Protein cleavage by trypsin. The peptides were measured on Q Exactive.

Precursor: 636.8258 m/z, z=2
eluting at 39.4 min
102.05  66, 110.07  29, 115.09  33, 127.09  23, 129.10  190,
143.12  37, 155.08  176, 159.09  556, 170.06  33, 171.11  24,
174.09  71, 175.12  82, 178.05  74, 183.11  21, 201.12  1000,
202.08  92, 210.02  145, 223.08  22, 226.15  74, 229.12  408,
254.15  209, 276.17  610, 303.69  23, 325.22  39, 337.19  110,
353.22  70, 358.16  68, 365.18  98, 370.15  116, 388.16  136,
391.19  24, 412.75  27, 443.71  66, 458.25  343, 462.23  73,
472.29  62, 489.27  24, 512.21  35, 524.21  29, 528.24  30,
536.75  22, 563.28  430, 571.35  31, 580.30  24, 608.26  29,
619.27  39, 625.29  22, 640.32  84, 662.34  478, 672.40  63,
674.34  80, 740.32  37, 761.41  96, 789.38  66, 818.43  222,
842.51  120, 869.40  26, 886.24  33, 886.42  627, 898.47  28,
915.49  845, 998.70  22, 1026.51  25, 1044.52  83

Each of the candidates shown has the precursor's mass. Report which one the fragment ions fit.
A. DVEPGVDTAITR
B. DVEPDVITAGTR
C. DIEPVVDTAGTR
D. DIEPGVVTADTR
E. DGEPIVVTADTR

Answer: D

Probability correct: 0.99
Marked peaks: 102.05 imm E; 127.09 internal PG-CO; 155.08 internal PG; 175.12 y1; 201.12 a2; 229.12 b2; 254.15 internal PGV; 276.17 y2; 353.22 internal PGVV; 358.16 b3; 391.19 y3; 458.25 y9^2+; 462.23 y4; 563.28 y5; 662.34 y6; 761.41 y7; 818.43 y8; 898.47 y9-NH3; 915.49 y9; 1044.52 y10